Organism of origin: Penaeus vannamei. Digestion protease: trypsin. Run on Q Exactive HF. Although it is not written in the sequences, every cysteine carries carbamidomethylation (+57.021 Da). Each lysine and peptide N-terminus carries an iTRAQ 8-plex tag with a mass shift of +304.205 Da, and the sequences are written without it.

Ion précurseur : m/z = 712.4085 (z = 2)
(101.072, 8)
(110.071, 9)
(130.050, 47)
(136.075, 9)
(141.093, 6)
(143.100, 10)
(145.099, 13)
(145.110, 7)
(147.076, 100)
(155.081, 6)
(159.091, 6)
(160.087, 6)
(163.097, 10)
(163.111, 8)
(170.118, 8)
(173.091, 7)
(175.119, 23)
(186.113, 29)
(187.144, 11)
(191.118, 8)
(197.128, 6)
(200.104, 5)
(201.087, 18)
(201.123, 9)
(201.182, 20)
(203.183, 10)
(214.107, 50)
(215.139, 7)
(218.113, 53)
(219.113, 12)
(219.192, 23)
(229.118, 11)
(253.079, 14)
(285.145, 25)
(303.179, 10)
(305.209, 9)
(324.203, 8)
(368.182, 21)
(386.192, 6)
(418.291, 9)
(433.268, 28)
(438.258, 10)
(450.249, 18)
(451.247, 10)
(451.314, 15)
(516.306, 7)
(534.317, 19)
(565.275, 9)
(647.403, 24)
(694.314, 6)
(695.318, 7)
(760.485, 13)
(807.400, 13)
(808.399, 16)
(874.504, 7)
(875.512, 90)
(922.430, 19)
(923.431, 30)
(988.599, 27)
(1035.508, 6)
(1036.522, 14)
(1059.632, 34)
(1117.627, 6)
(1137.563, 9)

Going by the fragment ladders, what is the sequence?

Precursor record: m/z 712.4085 | charge 2+ | neutral mass 1422.802 Da.

Stepping through the b ions from the N-terminus, beginning from a proton (1.007):
b1 433.268: +432.261 = Q with the terminal +304.21
b2 534.317: +101.049 = T
b3 647.403: +113.086 = L/I
b4 760.485: +113.082 = L/I
b5 875.512: +115.027 = D
b6 988.599: +113.087 = L/I
b7 1059.632: +71.033 = A
(MH+ - H2O) less the final b ion: 346.17 = a gap, left open

Sequence with mass gaps: QTLLDLA[346.17 Da]. L is written for L/I.

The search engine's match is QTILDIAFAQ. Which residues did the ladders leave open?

The gap of 346.17 is FAQ, calculated 346.164.
The peptide's calculated mass is 1422.803 Da.

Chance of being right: 99%
Assignments: Q immonium at 101.072; y1-NH3 at 130.050; y1 at 147.076; internal TI-CO at 187.144; internal AF-CO at 191.118; internal TI-H2O at 197.128; y2-H2O at 200.104; y2-NH3 at 201.087; internal LD-CO at 201.123; internal TI at 215.139; y2 at 218.113; internal AF at 219.113; internal LD at 229.118; b1 at 433.268; b2-H2O at 516.306; b2 at 534.317; b3 at 647.403; b4 at 760.485; b5 at 875.512; b6 at 988.599; b7 at 1059.632